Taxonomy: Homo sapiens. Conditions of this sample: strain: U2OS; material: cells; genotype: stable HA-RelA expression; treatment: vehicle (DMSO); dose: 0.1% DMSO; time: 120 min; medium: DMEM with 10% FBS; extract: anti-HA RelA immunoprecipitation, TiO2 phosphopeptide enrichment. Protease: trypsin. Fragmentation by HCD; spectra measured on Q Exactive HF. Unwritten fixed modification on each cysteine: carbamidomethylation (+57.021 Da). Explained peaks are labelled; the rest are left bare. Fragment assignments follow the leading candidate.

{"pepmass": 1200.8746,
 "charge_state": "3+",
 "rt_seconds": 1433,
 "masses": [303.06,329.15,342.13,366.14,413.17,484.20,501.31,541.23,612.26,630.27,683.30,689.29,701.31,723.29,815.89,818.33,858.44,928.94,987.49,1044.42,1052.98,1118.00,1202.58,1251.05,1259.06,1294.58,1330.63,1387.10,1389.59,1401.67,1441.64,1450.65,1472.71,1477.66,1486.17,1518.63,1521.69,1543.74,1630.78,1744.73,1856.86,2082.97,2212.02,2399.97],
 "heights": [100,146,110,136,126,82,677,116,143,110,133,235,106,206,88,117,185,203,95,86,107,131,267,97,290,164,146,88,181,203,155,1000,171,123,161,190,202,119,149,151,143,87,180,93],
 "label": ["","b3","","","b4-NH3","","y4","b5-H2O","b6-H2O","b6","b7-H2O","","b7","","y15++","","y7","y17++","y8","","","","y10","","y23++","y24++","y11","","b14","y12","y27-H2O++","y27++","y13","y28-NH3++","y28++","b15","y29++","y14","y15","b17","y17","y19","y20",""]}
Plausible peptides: {"AQETEAAPSQAPADEPEPESAAAQSQENQDTRPK, carrying a sodium ion in place of a proton (+21.982 Da) at an undetermined site": "90%"}
Protein match: Melanoma-associated antigen D2 (MAGED2, Q9UNF1) | Position in protein: 138-171